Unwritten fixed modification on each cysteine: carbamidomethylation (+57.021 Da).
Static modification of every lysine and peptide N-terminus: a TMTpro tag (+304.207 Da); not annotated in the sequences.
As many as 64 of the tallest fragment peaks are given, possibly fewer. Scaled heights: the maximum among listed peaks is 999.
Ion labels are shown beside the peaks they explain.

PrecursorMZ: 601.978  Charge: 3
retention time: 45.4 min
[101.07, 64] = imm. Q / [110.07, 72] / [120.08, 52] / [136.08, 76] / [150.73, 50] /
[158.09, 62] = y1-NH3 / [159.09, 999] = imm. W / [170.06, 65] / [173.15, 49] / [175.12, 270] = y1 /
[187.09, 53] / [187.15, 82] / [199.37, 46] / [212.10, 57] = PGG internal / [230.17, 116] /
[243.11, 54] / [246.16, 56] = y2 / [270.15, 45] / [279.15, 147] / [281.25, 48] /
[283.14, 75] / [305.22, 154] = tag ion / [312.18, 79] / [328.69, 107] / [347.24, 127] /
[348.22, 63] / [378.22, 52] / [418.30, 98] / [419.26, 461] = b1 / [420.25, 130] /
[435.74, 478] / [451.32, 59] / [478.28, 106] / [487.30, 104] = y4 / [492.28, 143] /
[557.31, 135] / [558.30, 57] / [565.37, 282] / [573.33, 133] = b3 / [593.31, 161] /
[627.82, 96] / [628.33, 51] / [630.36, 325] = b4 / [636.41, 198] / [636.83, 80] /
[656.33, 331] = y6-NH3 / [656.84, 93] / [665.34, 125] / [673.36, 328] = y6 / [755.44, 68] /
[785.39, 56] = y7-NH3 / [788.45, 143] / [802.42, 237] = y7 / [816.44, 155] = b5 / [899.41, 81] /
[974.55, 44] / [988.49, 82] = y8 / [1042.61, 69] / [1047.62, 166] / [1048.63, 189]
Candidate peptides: {"NPGGWWEGELQAR": "99%"}
PTMs: only the fixed ones
Formula: C75[13C]7H119N21[15N]2O23
Explained intensity: 46%
Backbone bonds with an ion: 9 of 12
Source protein: Intersectin-1 (Itsn1, Q9Z0R4)
Species: Mus musculus
Precursor neutral mass: 1802.912 Da
Stretches of unproven order: P2-G3, G8-E9, L10-Q11

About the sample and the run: Sample: Mus musculus. Conditions of this sample: material: medial prefrontal cortex. The digest was prepared with trypsin. Recorded on Orbitrap Fusion Lumos.